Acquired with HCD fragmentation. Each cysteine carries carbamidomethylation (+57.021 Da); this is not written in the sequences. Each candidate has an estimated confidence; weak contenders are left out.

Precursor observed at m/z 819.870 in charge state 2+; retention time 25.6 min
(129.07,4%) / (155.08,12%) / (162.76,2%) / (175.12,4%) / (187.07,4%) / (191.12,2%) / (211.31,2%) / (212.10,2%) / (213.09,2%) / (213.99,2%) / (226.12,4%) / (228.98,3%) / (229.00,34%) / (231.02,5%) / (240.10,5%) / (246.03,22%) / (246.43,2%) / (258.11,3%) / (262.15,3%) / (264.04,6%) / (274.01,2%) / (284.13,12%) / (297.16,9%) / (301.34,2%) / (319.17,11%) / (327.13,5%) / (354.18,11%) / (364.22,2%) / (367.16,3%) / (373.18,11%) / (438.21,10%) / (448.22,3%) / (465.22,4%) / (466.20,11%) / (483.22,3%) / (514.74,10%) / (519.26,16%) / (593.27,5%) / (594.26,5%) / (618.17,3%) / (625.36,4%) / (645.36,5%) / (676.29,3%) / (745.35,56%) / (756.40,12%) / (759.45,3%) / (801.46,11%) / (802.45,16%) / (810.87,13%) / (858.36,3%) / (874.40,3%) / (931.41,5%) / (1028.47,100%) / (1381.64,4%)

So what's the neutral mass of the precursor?
The neutral mass is 1637.725 Da, from (m/z − 1.00728) × 2.

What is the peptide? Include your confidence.
QEGPAQPGEPEAEGSR
Probability: 90%

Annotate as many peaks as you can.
[(155.08, "internal GP"), (175.12, "y1"), (187.07, "internal EG"), (226.12, "internal QP"), (240.10, "b2-H2O"), (258.11, "b2"), (262.15, "y2"), (284.13, "internal EGP"), (297.16, "internal PAQ"), (319.17, "y3"), (354.18, "internal GPAQ"), (448.22, "y4"), (465.22, "b5-H2O"), (466.20, "b5-NH3"), (483.22, "b5"), (514.74, "y10 2+"), (519.26, "y5"), (593.27, "b6-H2O"), (594.26, "b6-NH3"), (745.35, "y7"), (810.87, "p-H2O 2+"), (874.40, "y8"), (931.41, "y9"), (1028.47, "y10"), (1381.64, "y14")]

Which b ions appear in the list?
b2 and b5.

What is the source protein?
Ras and Rab interactor 1 (RIN1, Q13671), residues 764 to 779.